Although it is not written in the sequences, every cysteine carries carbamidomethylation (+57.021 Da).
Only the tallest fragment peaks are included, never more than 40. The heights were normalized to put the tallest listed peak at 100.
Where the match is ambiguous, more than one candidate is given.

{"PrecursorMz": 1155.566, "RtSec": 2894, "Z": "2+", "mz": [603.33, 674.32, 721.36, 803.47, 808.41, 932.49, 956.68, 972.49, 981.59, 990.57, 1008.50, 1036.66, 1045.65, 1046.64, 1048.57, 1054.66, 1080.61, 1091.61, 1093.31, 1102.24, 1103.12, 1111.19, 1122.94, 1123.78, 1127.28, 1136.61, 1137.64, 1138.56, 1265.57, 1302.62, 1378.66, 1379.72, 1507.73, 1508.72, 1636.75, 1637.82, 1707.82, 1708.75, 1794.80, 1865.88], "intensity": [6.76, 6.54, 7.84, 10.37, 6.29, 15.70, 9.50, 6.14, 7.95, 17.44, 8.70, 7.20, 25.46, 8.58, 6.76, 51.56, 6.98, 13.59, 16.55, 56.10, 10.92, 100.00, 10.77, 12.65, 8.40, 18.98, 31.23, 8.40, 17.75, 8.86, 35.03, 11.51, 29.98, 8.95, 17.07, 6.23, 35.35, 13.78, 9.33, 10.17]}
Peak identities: 603.33 is y6, 674.32 is y7, 803.47 is y8, 932.49 is y9, 1302.62 is y12, 1048.57 is y19(2+), 721.36 is b6, 808.41 is b7, 1008.50 is b9, 1136.61 is b10, 1265.57 is b11, 1378.66 is b12, 1507.73 is b13, 1636.75 is b14, 1707.82 is b15, 1794.80 is b16, 1865.88 is b17, 1054.66 is b19(2+), 1111.19 is b20(2+), 981.59 is b18-H2O(2+), 1102.24 is b20-H2O(2+), 990.57 is b9-H2O or b18(2+), 1045.65 is y10 or b19-H2O(2+), 1379.72 is b12 isotope, 1508.72 is b13 isotope, 1637.82 is b14 isotope, 1708.75 is b15 isotope
Rank 1: DVQHLQSSLQELEEASANQIA
Assignment confidence: firm, 99%
PTMs: none | Chemical formula: C96H156N28O38 | Matched intensity: 78% | Cleavages seen: 14 of 20 | Cleavage: one end was not made by the enzyme | Order taken from the database: D1-V2, Q3-Q6, S8-L9, N18-Q19

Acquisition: The sample: run type: standard; material: synthetic tryptic peptide pool. The spectra come from Orbitrap Fusion ETD, and fragmentation was by CID. Low-resolution MS/MS; allow 0.5 m/z on fragment masses. Source: synthetic peptides.